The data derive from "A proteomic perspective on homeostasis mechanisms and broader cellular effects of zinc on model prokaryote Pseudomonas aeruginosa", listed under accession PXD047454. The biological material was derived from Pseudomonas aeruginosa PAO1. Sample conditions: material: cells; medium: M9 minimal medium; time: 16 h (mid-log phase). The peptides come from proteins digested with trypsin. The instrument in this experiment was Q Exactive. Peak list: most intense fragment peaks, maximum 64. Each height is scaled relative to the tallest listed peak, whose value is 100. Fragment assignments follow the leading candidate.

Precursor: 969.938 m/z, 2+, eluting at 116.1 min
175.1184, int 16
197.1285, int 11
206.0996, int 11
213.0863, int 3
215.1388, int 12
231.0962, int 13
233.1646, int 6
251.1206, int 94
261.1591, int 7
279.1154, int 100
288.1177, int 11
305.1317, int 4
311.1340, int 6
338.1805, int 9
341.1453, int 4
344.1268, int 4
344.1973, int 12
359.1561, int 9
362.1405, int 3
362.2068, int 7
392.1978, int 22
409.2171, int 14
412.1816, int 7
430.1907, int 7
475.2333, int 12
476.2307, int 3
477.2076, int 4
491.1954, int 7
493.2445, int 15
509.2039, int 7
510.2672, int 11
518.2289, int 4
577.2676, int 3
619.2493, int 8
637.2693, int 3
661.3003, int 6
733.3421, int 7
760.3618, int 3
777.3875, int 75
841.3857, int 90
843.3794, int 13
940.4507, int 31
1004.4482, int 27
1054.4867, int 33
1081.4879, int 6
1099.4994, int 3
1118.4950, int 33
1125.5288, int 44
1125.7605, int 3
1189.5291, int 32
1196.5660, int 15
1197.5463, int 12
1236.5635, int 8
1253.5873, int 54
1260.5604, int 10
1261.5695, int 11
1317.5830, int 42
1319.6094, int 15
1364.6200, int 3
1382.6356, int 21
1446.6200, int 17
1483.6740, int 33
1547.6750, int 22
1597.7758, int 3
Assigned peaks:
y1 +R	175.1184
y2 +Y	338.1805
y3 +A	409.2171
y4 +T	510.2672
y7 +PSM(ox)	841.3857
y8 +Y	1004.4482
y9 +N	1118.4950
y10 +A	1189.5291
y11 +A	1260.5604
y12 +G	1317.5830
y13 +E	1446.6200
y14 +T	1547.6750
b2 +MF	279.1154
b3 +I	392.1978
b4 +T	493.2445
y7-CH4SO	777.3875
y8-CH4SO	940.4507
y9-CH4SO	1054.4867
y10-CH4SO	1125.5288
y11-CH4SO	1196.5660
y12-CH4SO	1253.5873
y13-CH4SO	1382.6356
y14-CH4SO	1483.6740
b4-H2O	475.2333
b6-H2O	661.3003
a2	251.1206
IT-H2O internal	197.1285
TE-H2O internal	213.0863
IT internal	215.1388
TE internal	231.0962
FI-CO internal	233.1646
FI internal	261.1591
TEG internal	288.1177
FIT-H2O internal	344.1973
TEGA internal	359.1561
FIT internal	362.2068
y11 isotope	1261.5695
Top hit: MFITEGAANYPSM(ox)TAYR
P(correct): 99%
Modifications: oxidation on M13
Elemental formula: C85H127N21O27S2
Calculated monoisotopic mass: 1937.8652 Da
Bonds covered: 13 of 16
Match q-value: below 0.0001